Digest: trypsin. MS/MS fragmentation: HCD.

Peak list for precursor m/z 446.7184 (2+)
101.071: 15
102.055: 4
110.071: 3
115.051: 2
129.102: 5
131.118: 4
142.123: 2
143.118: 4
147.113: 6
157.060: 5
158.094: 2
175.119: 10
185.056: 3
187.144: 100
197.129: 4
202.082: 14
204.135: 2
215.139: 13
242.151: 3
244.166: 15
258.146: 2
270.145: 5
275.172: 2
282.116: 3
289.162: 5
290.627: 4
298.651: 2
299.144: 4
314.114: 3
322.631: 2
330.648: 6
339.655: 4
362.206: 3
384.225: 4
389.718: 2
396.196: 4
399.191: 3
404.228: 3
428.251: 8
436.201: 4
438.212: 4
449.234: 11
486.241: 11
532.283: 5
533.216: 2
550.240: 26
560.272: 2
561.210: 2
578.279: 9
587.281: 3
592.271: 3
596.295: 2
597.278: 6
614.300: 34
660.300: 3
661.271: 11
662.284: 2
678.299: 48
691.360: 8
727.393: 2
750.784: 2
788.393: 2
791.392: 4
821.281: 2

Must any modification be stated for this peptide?
Yes. Modification entry: oxidation on M5.

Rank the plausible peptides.
TLQNM[+15.9949]NR (almost certain)

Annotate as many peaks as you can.
ion	m/z
a2	187.14
y5	678.30
y5-CH4SO	614.30
y4	550.24
imm Q	101.07
b2	215.14
y5-NH3	661.27
y4-CH4SO	486.24
y1	175.12
y2	289.16
y6 2+	396.20
y6	791.39
y5 2+	339.66
y3	436.20
b2-H2O	197.13
prec-NH3 2+	438.21
int(LQ)	242.15
y1-NH3	158.09
y4-NH3	533.22

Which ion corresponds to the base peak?
m/z 187.144 = a2; the first 2 residues (TL), charge 1+, minus CO.